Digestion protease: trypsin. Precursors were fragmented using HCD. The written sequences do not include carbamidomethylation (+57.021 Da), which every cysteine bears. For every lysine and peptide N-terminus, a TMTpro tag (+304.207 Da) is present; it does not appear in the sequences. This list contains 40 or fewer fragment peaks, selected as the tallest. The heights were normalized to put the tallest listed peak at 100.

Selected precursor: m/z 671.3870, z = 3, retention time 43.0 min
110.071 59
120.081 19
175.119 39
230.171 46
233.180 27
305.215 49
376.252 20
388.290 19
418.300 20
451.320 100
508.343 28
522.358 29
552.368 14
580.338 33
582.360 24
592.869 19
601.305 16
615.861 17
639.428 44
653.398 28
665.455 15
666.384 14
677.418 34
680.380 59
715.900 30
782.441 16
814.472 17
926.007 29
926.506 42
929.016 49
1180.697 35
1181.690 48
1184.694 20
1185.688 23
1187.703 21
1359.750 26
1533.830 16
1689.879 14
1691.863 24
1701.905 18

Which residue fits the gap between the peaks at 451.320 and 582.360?
The spacing comes out at 131.040. That corresponds to methionine (M), residue mass 131.040.

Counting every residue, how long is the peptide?
The peptide is 12 residues long.

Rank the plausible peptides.
LREQLSQAEAMK
Certainty: 99%

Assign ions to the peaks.
305.215: cleaved tag | 418.300: b1 | 451.320: y1 | 580.338: b7(2+) | 582.360: y2 | 615.861: b8(2+) | 653.398: y3 | 680.380: b9(2+) | 715.900: b10(2+) | 782.441: y4 | 814.472: b4-NH3 | 1359.750: b9

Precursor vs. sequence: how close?
m/z (calc) = 671.3867; error = +0.5 ppm.

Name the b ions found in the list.
b1, b7, b8, b9 and b10.

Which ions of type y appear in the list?
y1, y2, y3 and y4.

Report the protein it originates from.
Kinesin-like protein KIF13A (KIF13A, Q9H1H9), residues 377 to 388.